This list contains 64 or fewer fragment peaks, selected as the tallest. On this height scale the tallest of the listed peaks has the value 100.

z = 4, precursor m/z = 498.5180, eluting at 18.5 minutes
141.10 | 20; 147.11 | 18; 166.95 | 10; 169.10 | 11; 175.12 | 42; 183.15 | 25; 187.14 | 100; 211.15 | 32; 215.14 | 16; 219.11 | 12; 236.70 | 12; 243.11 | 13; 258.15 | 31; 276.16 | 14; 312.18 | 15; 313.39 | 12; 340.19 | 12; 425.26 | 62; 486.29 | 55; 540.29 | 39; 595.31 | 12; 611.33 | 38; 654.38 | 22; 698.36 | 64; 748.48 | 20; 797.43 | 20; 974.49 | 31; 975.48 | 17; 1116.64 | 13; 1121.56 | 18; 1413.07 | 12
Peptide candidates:
- KINKYAFSGGQVSADLHR (90%)
Mods: none
Elemental formula: C88H139N27O26
Calculated mass: 1990.0385 Da
Share of listed intensity explained: 39%
Bonds covered: 7 of 17
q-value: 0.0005
Stretches of unproven order: K1-Q11
Annotation:
141.10 | 20 unassigned; 147.11 | 18 unassigned; 166.95 | 10 unassigned; 169.10 | 11 unassigned; 175.12 | 42 y1; 183.15 | 25 unassigned; 187.14 | 100 unassigned; 211.15 | 32 unassigned; 215.14 | 16 unassigned; 219.11 | 12 unassigned; 236.70 | 12 unassigned; 243.11 | 13 int. GGQ; 258.15 | 31 int. VSA; 276.16 | 14 unassigned; 312.18 | 15 y2; 313.39 | 12 unassigned; 340.19 | 12 unassigned; 425.26 | 62 y3; 486.29 | 55 unassigned; 540.29 | 39 y4; 595.31 | 12 unassigned; 611.33 | 38 y5; 654.38 | 22 unassigned; 698.36 | 64 y6; 748.48 | 20 unassigned; 797.43 | 20 y7; 974.49 | 31 unassigned; 975.48 | 17 unassigned; 1116.64 | 13 unassigned; 1121.56 | 18 unassigned; 1413.07 | 12 unassigned

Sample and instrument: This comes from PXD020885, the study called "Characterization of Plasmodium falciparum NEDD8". The material is from Saccharomyces cerevisiae. Experimental condition: strain: BY4741; material: anti-HA immunoprecipitate of cell lysate; genotype: wild type; treatment: anti-HA immunoprecipitation; medium: YPD; extract: in-gel tryptic digest. The enzyme used for digestion was trypsin. Mass spectrometer: Q Exactive HF. Fragmentation method: HCD.